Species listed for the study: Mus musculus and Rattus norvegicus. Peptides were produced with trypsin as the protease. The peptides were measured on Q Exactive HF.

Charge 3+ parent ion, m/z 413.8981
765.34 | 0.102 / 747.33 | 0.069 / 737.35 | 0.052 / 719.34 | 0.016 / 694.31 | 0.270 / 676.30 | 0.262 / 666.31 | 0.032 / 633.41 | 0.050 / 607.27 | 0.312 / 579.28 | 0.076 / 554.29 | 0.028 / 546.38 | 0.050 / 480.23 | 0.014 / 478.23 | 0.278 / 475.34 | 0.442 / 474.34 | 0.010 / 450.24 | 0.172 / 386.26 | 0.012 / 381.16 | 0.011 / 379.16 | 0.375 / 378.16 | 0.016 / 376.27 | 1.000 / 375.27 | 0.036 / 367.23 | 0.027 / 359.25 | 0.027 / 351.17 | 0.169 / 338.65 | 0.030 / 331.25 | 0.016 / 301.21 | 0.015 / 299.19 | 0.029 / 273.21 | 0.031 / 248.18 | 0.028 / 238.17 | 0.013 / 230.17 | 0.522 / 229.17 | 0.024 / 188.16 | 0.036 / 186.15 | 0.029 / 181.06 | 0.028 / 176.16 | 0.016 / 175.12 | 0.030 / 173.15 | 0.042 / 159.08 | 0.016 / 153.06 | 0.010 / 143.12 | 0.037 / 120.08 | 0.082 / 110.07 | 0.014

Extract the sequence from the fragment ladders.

Precursor: m/z 413.8981; charge: 3+; neutral mass: 1238.672 Da.

Stepping through the y ions from the C-terminus, beginning from water plus a proton (19.018):
y1 376.27: +357.25 = K(+229.16)
y2 475.34: +99.07 = V
y3 546.38: +71.04 = A
y4 633.41: +87.03 = S
From the final y ion to the full peptide (MH+): 606.27 = an unassigned stretch

From the N-terminus, the b series, with one proton (1.007) as its origin:
b1 379.16: +378.15 = C(+45.99) with the terminal +229.16
b2 478.23: +99.07 = V
b3 607.27: +129.04 = E
b4 694.31: +87.04 = S
b5 765.34: +71.03 = A
From the final b ion to the whole peptide (MH+ minus water): 456.33 = a gap, perhaps K(+229.16) + V

The matched sequence, [TMT6plex]-C[Methylthio]VESAVK[TMT6plex], has a theoretical mass of 1238.677 Da.

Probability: 99%
Peak annotations:
internal SA: 159.08
cleaved tag: 230.17
y2++: 238.17
a1: 351.17
y1-NH3: 359.25
y1: 376.27
b1: 379.16
a2: 450.24
y2: 475.34
b2: 478.23
y3: 546.38
a3: 579.28
b3: 607.27
y4: 633.41
a4: 666.31
b4-H2O: 676.30
b4: 694.31
a5: 737.35
b5-H2O: 747.33
b5: 765.34